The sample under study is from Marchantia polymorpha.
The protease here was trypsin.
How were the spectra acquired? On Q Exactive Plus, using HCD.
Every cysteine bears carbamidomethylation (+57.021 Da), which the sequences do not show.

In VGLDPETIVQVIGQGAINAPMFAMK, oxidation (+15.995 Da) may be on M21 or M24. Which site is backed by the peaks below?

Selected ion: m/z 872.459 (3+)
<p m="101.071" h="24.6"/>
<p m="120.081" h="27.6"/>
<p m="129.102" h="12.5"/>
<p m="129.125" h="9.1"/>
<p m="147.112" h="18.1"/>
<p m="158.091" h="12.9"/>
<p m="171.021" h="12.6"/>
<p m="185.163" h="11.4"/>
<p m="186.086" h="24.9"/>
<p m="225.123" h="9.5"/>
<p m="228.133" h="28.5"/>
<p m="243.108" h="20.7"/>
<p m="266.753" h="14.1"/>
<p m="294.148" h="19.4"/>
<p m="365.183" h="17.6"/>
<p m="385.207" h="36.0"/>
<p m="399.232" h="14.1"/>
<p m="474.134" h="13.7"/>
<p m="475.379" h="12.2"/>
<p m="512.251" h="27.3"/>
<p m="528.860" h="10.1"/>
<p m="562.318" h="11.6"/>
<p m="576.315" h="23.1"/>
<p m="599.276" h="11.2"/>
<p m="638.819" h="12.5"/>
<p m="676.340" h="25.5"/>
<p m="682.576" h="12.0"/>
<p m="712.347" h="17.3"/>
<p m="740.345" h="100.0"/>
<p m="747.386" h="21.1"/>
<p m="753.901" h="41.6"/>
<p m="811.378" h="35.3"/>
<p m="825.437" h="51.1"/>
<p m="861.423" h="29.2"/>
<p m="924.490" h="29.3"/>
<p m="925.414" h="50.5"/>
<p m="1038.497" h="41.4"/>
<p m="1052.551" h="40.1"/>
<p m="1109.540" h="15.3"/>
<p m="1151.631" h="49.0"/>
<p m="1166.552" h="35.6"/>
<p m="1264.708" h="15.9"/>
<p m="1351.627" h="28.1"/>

The assignment to M24 agrees with y2 at 294.148, y3 at 365.183 and y4 at 512.251, while the assignment to M21 does not. Modified at M24: VGLDPETIVQVIGQGAINAPMFAM(+15.99)K.

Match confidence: high
Peak assignments:
740.35 → y6
825.44 → b8
925.41 → y8
1151.63 → b11
1038.50 → y9
1052.55 → b10
385.21 → b4
1166.55 → y11
811.38 → y7
924.49 → b9
861.42 → y8-CH4SO
228.13 → int VQ
1351.63 → y13
120.08 → F immonium
512.25 → y4
676.34 → y13++
186.09 → int GQ
101.07 → Q immonium
747.39 → y7-CH4SO
243.11 → int GQG
294.15 → y2
147.11 → y1
365.18 → y3
712.35 → b7
1264.71 → b12
1109.54 → y10
158.09 → int GQ-CO
129.10 → a2